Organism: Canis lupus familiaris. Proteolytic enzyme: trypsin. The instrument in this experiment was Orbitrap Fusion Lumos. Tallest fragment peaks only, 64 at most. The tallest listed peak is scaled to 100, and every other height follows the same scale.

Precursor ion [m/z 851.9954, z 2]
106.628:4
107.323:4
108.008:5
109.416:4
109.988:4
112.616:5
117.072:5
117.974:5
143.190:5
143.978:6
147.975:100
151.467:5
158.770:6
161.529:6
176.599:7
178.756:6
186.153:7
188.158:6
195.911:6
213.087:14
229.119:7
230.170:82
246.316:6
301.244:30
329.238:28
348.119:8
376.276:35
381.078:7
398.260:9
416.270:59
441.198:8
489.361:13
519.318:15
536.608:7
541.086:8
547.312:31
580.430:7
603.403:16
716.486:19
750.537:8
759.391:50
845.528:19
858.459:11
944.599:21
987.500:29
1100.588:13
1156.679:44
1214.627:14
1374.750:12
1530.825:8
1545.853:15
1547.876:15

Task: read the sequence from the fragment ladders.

The uncharged mass of the precursor at m/z 851.9954 (2+) is 1701.976 Da.

y series (read from the C-terminus; start 19.018, water plus a proton):
y1 376.276: +357.258 = K(+229.16)
y2 489.361: +113.085 = L/I
y3 603.403: +114.042 = N
y4 716.486: +113.083 = L/I
y5 845.528: +129.042 = E
y6 944.599: +99.071 = V
y8 1156.679: +212.080 = a mass that would fit D + P
y10 1374.750: +218.071 = a mass that would fit A + M(+15.99), or M + S
From the final y ion to the whole peptide (MH+): 328.23 = V with the terminal +229.16

b ions read from the N-terminal end; the starting point is a proton (1.007):
b1 329.238: +328.231 = V with the terminal +229.16
b2 416.270: +87.032 = S
b3 547.312: +131.042 = M
b5 759.391: +212.079 = a mass that would fit D + P
b6 858.459: +99.068 = V
b7 987.500: +129.041 = E
b8 1100.588: +113.088 = L/I
b9 1214.627: +114.039 = N
From the last b ion up to MH+ less water: 470.35 = a mass that would fit K(+229.16) + L/I

That gives [+229.1629]-VSM<gap 212.079>VELNLK[+229.1629]; these steps do not settle the rest. Mass does not tell L from I, so L stands for either.

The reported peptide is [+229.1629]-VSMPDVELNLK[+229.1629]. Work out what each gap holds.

212.079 Da is PD, whose residues add up to 212.080.
Calculated mass 1701.974 Da; observed 1701.976 Da.

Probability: 0.99
Assignments:
230.170 intact tag
416.270 b2
759.391 b5
1156.679 y8
376.276 y1
547.312 b3
301.244 a1
987.500 b7
329.238 b1
944.599 y6
845.528 y5
716.486 y4
603.403 y3
519.318 a3
1214.627 b9
213.087 internal PD
1100.588 b8
489.361 y2
1374.750 y10
858.459 b6
398.260 b2-H2O
441.198 internal PDVE
229.119 internal VE